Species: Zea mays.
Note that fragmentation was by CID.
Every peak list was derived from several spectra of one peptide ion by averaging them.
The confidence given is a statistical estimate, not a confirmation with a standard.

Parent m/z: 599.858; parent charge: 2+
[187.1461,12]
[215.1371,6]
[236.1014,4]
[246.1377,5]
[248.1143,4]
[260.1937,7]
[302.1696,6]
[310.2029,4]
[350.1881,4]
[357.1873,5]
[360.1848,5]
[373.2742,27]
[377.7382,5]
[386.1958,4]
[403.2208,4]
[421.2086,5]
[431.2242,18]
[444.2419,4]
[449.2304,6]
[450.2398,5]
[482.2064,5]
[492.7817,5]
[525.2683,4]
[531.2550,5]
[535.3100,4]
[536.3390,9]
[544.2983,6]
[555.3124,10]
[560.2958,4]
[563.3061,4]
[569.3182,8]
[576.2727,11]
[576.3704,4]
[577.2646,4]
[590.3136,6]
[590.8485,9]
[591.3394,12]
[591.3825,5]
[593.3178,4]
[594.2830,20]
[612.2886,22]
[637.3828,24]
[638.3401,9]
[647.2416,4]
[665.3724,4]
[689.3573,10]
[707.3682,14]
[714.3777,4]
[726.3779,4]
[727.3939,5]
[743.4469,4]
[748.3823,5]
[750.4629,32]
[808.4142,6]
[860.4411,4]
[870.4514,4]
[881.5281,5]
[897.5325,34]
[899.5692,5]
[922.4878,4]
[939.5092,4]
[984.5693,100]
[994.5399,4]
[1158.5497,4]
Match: TLSFLTYLLK
Posterior probability: 99%
Mods: none
Elemental formula: C59H95N11O15
Share of listed intensity explained: 55%
Annotated peaks: 984.57 is y8, 897.53 is y7, 750.46 is y6, 373.27 is y3, 637.38 is y5, 431.22 is b4-H2O, 591.34 is precursor-NH3^2, 187.15 is a2, 536.34 is y4, 590.85 is precursor-H2O^2, 260.19 is y2, 449.23 is b4, 808.41 is b7-H2O, 215.14 is b2, 544.30 is b5-H2O, 302.17 is b3, 492.78 is y8^2, 525.27 is internal FLTY, 939.51 is b8